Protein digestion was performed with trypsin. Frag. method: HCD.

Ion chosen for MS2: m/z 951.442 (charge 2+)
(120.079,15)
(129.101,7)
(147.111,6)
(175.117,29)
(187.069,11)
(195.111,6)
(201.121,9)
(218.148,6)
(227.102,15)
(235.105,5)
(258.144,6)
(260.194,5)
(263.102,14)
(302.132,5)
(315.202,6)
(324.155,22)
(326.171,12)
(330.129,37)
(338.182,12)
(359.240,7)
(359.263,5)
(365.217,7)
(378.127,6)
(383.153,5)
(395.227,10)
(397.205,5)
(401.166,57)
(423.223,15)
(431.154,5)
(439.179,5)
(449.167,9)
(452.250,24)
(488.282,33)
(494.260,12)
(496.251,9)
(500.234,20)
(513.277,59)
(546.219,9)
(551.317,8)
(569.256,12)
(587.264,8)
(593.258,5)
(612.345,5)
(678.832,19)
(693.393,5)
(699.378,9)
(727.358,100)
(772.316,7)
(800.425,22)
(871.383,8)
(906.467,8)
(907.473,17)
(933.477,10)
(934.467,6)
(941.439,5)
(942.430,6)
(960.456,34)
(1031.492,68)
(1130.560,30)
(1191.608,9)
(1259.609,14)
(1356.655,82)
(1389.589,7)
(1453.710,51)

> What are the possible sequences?
ADFDPPEVAC[Carbamidomethyl]TSVPSGPR
Confidence: very high, 99%

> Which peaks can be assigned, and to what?
y(1) = 175.117 | y(5) = 513.277 | y(6) = 612.345 | y(7) = 699.378 | y(8) = 800.425 | y(9) = 960.456 | y(10) = 1031.492 | y(11) = 1130.560 | y(12) = 1259.609 | y(13) = 1356.655 | y(13)++ = 678.832 | y(14) = 1453.710 | y(14)++ = 727.358 | b(2) = 187.069 | b(4) = 449.167 | b(5) = 546.219 | b(7) = 772.316 | b(8) = 871.383 | b(13) = 1389.589 | y(5)-NH3 = 496.251 | b(4)-H2O = 431.154 | int(PP) = 195.111 | int(PE) = 227.102 | int(DF-CO) = 235.105 | int(DF) = 263.102 | int(PPE) = 324.155 | int(PEV) = 326.171 | int(DFD) = 378.127 | int(PEVA) = 397.205 | int(PPEV) = 423.223 | int(DPPE) = 439.179 | int(PPEVA) = 494.260 | imm(F) = 120.079

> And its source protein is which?
Ephrin type-B receptor 1 (EPHB1, P54762), residues 310 to 327.